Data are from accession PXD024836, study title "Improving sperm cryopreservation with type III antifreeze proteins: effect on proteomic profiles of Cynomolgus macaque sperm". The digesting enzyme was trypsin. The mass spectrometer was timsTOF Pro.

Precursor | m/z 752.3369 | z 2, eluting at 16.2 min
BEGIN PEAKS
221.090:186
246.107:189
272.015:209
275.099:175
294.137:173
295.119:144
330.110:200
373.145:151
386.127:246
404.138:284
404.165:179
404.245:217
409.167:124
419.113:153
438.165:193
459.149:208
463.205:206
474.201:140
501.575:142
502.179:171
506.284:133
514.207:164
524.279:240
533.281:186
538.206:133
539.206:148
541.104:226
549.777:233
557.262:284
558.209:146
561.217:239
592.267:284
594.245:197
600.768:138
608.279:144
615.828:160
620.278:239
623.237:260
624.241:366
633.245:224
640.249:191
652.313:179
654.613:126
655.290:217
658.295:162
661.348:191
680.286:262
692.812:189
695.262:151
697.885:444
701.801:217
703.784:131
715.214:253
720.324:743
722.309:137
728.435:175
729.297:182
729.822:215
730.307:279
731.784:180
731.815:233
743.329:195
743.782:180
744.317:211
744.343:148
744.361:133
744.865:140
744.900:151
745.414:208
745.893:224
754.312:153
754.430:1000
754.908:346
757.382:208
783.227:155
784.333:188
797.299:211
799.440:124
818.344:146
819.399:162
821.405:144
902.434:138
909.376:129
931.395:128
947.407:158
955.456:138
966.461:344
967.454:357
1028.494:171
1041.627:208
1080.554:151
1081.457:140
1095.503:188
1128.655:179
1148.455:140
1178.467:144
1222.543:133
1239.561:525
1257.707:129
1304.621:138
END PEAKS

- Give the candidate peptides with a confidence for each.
  TYGSEFVYSDHAK
Confidence: 99%
Next best: n/a

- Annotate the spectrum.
  b4 409.167
b5 538.206
y5 557.262
y11(2+) 620.278
y12-18(2+) 692.812
y12(2+) 701.801
y6 720.324
prec-18(2+) 743.329
b7 784.333
y7 819.399
b8 947.407
y8 966.461
y9 1095.503
y11-17 1222.543
y11 1239.561

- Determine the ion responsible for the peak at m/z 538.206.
  The annotation at m/z 538.206 is b5, which stands for the first 5 residues (TYGSE), charge 1+.